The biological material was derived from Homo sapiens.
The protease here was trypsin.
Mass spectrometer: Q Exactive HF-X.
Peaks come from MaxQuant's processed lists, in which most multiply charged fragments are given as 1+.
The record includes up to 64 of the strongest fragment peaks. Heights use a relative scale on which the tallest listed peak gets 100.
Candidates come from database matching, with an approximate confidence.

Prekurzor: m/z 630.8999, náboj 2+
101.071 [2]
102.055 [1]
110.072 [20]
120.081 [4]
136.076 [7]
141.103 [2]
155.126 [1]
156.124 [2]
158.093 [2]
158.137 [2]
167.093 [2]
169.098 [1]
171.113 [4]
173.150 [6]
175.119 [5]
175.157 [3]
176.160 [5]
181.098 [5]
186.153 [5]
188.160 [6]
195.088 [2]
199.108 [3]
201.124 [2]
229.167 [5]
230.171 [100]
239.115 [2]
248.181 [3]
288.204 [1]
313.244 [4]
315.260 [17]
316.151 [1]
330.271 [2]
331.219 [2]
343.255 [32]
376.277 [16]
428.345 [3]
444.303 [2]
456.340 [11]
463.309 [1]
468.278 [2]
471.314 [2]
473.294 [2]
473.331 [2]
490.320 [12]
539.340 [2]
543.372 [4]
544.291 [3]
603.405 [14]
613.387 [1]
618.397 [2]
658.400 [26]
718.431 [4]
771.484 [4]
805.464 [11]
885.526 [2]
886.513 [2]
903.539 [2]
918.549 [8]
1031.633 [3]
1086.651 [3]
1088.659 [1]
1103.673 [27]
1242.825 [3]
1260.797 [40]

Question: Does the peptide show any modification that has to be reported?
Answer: Yes, it bears a TMT 6/10/11-plex tag on the N-terminus and a TMT 6/10/11-plex tag on K7.

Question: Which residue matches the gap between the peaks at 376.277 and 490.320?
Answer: The residue mass of asparagine (N) is 114.043, which matches the gap of 114.043.

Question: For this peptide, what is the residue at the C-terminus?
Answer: Lysine, symbol K.

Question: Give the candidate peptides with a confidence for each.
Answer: [TMT6plex]-LISDINK[TMT6plex] (0.99)

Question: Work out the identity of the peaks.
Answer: 230.171 = intact tag; 315.260 = a1+; 316.151 = int(ISD); 343.255 = b1+; 376.277 = y1+; 428.345 = a2+; 456.340 = b2+; 473.294 = y2-NH3+; 490.320 = y2+; 543.372 = b3+; 603.405 = y3+; 658.400 = b4+; 718.431 = y4+; 771.484 = b5+; 805.464 = y5+; 885.526 = b6+; 918.549 = y6+; 1260.797 = prec+

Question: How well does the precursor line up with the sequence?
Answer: We calculate m/z 630.9000, so the error is -0.2 ppm.

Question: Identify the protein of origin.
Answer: Spectrin beta chain, non-erythrocytic 1 (SPTBN1, Q01082), residues 388 to 394; the same sequence is also encoded elsewhere (other genes: 1).

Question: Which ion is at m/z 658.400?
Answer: m/z 658.400: b4+, the first 4 residues (LISD), charge 1+.

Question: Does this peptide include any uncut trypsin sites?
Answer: No site was missed.